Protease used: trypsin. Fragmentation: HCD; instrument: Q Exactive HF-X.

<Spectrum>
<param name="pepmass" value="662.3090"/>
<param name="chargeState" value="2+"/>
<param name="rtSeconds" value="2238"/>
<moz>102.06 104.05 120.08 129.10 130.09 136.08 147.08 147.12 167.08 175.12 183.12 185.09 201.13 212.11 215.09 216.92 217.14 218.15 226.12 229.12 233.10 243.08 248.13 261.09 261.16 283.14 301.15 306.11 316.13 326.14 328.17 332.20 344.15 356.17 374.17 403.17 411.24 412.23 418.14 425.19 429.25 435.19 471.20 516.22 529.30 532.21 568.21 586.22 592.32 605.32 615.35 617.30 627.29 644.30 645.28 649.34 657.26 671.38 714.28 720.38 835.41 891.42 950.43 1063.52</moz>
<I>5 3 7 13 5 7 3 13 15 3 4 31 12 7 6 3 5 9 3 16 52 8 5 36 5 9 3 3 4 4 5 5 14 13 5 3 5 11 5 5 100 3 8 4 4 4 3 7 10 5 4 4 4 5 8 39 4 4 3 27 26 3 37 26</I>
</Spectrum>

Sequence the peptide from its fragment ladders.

For precursor m/z 662.3090 and charge 2+: neutral mass 1322.603 Da.

y ladder as read from the C-terminus, with water plus a proton (19.018) as the base:
y1 147.12: +128.10 = K
y2 218.15: +71.03 = A
y3 332.20: +114.05 = N
y4 429.25: +97.05 = P
y5 592.32: +163.07 = Y
y6 649.34: +57.02 = G
y7 720.38: +71.04 = A
y8 835.41: +115.03 = D
y9 950.43: +115.02 = D
y10 1063.52: +113.09 = L/I
End of the y ladder to MH+: 260.09 = a gap that fits E + M (order open)

These singly charged ions give only part of the sequence: [260.09]LDDAGYPNAK. Each L may be isoleucine.

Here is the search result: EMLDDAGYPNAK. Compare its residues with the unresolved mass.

The gap of 260.09 is EM, calculated 260.083.
Its calculated mass is 1322.581 Da, and the precursor gives 1322.603.

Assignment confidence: 99%
Marked peaks: 102.06 (a1), 104.05 (M immonium), 129.10 (y1-H2O), 130.09 (y1-NH3), 136.08 (Y immonium), 147.12 (y1), 201.13 (y2-NH3), 212.11 (int. PN), 218.15 (y2), 229.12 (int. LD), 233.10 (a2), 243.08 (b2-H2O), 261.09 (b2), 283.14 (int. PNA), 332.20 (y3), 344.15 (int. LDD), 356.17 (b3-H2O), 411.24 (y4-H2O), 412.23 (y4-NH3), 429.25 (y4), 471.20 (b4-H2O), 586.22 (b5-H2O), 592.32 (y5), 649.34 (y6), 657.26 (b6-H2O), 714.28 (b7-H2O), 720.38 (y7), 835.41 (y8), 950.43 (y9), 1063.52 (y10)